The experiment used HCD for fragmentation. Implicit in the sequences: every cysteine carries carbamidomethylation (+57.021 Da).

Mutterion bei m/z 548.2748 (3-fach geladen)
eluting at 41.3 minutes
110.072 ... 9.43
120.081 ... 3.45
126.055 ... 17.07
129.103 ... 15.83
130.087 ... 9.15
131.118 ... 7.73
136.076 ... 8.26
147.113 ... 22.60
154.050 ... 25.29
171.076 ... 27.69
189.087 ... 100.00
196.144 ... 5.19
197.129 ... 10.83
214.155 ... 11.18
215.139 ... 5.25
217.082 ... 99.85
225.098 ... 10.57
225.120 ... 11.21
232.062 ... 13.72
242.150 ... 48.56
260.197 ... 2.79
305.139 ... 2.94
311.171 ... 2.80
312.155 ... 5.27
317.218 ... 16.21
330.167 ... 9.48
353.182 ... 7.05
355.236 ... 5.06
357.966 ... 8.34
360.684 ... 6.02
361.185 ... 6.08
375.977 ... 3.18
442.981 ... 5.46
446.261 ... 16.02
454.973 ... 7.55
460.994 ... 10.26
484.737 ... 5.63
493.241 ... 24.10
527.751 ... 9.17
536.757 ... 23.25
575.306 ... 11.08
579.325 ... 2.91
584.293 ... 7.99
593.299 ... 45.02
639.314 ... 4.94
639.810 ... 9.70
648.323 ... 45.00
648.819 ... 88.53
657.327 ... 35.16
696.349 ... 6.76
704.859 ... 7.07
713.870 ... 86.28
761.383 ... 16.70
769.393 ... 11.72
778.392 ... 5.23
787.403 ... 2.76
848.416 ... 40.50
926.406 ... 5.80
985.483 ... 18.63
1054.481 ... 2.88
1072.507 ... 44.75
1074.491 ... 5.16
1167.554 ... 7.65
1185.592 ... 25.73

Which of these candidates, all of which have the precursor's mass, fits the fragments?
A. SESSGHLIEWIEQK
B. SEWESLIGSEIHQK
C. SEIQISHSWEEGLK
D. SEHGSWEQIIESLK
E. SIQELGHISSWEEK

Option C.

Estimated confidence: high, 99%
Annotation:
ion	m/z
y(1)	147.113
y(2)	260.197
y(3)	317.218
y(4)	446.261
y(5)	575.306
y(6)	761.383
y(7)	848.416
y(8)	985.483
y(8)(2+)	493.241
y(9)	1072.507
y(9)(2+)	536.757
y(10)	1185.592
y(10)(2+)	593.299
y(11)(2+)	657.327
y(12)(2+)	713.870
y(13)(2+)	778.392
b(2)	217.082
b(3)	330.167
y(1)-18	129.103
y(1)-17	130.087
y(9)-18(2+)	527.751
y(10)-18(2+)	584.293
y(11)-18(2+)	648.323
y(11)-17(2+)	648.819
y(12)-18(2+)	704.859
y(13)-18(2+)	769.393
b(3)-18	312.155
a(2)	189.087
int. IQ-28	214.155
int. SH	225.098
int. IQ	242.150
int. IQI	355.236
imm(H)	110.072